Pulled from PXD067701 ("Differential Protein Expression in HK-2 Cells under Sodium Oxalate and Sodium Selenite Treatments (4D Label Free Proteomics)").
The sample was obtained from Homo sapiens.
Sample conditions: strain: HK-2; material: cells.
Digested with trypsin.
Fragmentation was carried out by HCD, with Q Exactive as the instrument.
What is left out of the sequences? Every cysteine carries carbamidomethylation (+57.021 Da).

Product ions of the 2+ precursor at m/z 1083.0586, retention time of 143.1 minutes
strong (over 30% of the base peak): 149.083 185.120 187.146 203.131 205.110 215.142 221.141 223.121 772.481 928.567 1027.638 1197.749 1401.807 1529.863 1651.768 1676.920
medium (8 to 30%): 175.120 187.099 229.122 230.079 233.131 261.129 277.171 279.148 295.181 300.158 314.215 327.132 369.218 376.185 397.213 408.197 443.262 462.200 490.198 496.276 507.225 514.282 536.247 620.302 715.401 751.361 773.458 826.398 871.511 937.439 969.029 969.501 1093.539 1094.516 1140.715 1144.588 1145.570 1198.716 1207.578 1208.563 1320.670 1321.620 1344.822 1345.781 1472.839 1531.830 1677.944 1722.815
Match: TIVEAPSFLNGVWMIMNDK [99%]
Mods: none | Monoisotopic mass: 2164.0697 Da | Share of listed intensity explained: 21% | Bond coverage: 12 of 18 | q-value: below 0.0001 | Neutral mass: 2164.103 Da | Order not fixed by the main ion series: T1-I2, P6-F8, G11-V12, N17-K19
Annotation: 376.185 y3, 507.225 y4, 620.302 y5, 751.361 y6, 937.439 y7, 1093.539 y9, 1207.578 y10, 1320.670 y11, 1651.768 y14, 826.398 y14²⁺, 1722.815 y15, 215.142 b2, 314.215 b3, 514.282 b5, 490.198 y4-NH3, 496.276 b5-H2O, 187.146 a2